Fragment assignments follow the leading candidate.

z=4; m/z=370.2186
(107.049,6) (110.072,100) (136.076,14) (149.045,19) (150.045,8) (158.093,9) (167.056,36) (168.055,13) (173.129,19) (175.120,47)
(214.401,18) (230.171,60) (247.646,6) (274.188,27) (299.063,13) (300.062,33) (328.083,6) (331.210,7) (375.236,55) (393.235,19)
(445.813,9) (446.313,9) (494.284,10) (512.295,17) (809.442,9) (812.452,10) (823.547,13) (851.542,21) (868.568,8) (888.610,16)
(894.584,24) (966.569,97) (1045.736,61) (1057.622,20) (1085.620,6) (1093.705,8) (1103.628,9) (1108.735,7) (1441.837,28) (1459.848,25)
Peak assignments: {"imm(H)": 110.07, "imm(Y)": 136.08, "y1-NH3": 158.09, "y1": 175.12, "cleaved tag": 230.17, "y4-H2O 2+": 247.65, "y2": 274.19, "y3": 375.24, "b1": 393.24, "b2": 494.28, "y4": 512.30, "a3": 823.55, "b3": 851.54, "b4": 966.57, "y7": 1085.62, "b5": 1103.63}
Candidate sequences: {"[TMT6plex]-YTK[TMT6plex]DHTVR": 0.99}
Modified residues: a TMT 6/10/11-plex tag on the N-terminus and a TMT 6/10/11-plex tag on K3; Precursor mass error: -0.1 ppm; Source protein: Transcription intermediary factor 1-beta (TRIM28, Q13263); Organism: Homo sapiens; Observed mass: 1476.845 Da

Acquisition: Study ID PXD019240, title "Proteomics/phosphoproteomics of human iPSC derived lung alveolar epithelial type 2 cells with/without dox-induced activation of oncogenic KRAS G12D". Sample source (organism): Homo sapiens. The sample: strain: iPSC line with NKX2-1 GFP and SFTPC tdTomato reporters; material: iPSC-derived alveolar epithelial type 2 cells; genotype: doxycycline-inducible KRAS G12D in AAVS1; extract: whole proteome; tmt mix: doxycycline vs vehicle. Proteins were cut into peptides with trypsin. These spectra were measured on Q Exactive HF-X. Fragment peaks have been charge-reduced to 1+ wherever their charge could be determined.